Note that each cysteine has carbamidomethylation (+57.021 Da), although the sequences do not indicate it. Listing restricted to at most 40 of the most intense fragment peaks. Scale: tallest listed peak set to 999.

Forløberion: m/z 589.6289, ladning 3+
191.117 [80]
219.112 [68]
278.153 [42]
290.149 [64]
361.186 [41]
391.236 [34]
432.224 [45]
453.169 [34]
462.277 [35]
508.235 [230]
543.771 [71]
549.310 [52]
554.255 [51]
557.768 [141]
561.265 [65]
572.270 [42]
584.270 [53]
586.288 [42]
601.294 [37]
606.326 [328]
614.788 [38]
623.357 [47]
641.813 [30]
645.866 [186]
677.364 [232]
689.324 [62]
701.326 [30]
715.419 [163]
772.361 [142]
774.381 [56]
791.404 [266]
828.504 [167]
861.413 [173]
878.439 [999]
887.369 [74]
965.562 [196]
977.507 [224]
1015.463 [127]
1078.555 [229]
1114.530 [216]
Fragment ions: y2 (278.153); y3 (391.236); y4 (462.277); y5 (549.310); y6 (606.326); y7 (677.364); y8 (791.404); y9 (878.439); y10 (977.507); y11 (1078.555); b2 (219.112); b3 (290.149); b4 (361.186); b5 (432.224); b6 (561.265); b7 (689.324); y8-NH3 (774.381); y9-NH3 (861.413); b8-H2O (772.361); a2 (191.117)
Best hit: AFAAAEQTVSNAGSAIMK
Posterior probability: 0.99
Mods: none
Formula: C75H123N21O26S
Calculated monoisotopic mass: 1765.8669 Da
Explained intensity: 62%
Bond coverage: 15 of 17
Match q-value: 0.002
Precursor neutral mass: 1765.865 Da
Specificity: one end was not made by the enzyme
Order taken from the database: A1-F2, M17-K18

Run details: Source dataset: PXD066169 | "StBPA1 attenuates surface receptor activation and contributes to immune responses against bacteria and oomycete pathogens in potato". The sample is from Solanum tuberosum. Experimental condition: material: recombinant protein (GST-StBPA) in vitro kinase reaction; treatment: MBP-StBAK1 kinase domain. Digested with trypsin. These spectra were measured on Q Exactive.